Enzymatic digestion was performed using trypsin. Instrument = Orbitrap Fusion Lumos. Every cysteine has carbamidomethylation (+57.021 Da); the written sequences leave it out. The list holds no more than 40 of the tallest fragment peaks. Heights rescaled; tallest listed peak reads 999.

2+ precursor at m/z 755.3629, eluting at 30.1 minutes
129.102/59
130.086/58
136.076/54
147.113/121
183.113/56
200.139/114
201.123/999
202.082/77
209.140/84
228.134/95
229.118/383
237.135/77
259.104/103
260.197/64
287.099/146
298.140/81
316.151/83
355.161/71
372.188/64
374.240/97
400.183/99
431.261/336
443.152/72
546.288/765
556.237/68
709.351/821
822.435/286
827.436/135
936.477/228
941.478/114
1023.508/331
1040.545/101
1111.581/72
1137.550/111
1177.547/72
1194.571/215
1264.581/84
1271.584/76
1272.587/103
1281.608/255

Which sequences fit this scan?
DLSGNSNLYN(deam)GNIK (99%)

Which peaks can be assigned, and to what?
a2 201.123; y6 709.351; y5 546.288; b2 229.118; y4 431.261; y9 1023.508; y7 822.435; y12 1281.608; y8 936.477; y11 1194.571; internal N(deam)GN 287.099; y1 147.113; internal NL-CO 200.139; y10 1137.550; internal SGN 259.104; internal N(deam)GNI 400.183; y3 374.240; internal NL 228.134; y12-NH3 1264.581; b3 316.151; b3-H2O 298.140; internal NS 202.082; y11-NH3 1177.547; b4-H2O 355.161; b6-H2O 556.237; internal LSGN 372.188; y2 260.197; y1-H2O 129.102; y1-NH3 130.086; immonium Y 136.076

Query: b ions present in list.
b2 and b3.

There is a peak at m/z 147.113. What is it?
m/z 147.113, ion y1, the last residue (K), charge 1+.